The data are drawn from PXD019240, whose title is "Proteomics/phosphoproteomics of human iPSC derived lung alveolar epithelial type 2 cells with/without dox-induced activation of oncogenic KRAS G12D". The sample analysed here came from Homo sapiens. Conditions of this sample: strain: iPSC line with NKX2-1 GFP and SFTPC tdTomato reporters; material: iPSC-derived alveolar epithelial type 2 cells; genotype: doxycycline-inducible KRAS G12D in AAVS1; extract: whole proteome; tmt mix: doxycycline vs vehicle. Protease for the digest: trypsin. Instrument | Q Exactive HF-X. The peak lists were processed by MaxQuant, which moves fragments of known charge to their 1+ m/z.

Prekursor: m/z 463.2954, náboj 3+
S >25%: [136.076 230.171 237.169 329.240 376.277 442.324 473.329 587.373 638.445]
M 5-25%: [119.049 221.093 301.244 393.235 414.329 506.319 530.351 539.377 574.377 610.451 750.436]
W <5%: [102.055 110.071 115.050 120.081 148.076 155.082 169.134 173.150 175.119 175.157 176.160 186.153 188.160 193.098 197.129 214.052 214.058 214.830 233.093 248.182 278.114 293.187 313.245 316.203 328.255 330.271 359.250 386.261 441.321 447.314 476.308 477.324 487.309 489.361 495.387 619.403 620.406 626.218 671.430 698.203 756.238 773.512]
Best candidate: (+229.16)-VLPVYGGPK(+229.16)
Certainty: 99%
Could also be: none
Molecular formula: C61[13C]8H112N12[15N]2O15 | Precursor error: +0.2 ppm | Bonds covered: 8 of 8 | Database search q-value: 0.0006 | Source protein: SR-related and CTD-associated factor 8 (SCAF8, Q9UPN6) | Protein positions: 1106-1114 | Observed mass: 1386.864 Da | Order taken from the database: none
Annotation:
m/z 376.277: y(1)
m/z 473.329: y(2)
m/z 237.169: y(2)^2
m/z 530.351: y(3)
m/z 587.373: y(4)
m/z 750.436: y(5)
m/z 329.240: b(1)
m/z 442.324: b(2)
m/z 539.377: b(3)
m/z 638.445: b(4)
m/z 359.250: y(1)-NH3
m/z 301.244: a(1)
m/z 414.329: a(2)
m/z 610.451: a(4)
m/z 115.050: int GG
m/z 155.082: int GP
m/z 169.134: int PV-CO
m/z 193.098: int YG-CO
m/z 197.129: int PV
m/z 221.093: int YG
m/z 278.114: int YGG
m/z 136.076: imm Y
m/z 230.171: whole tag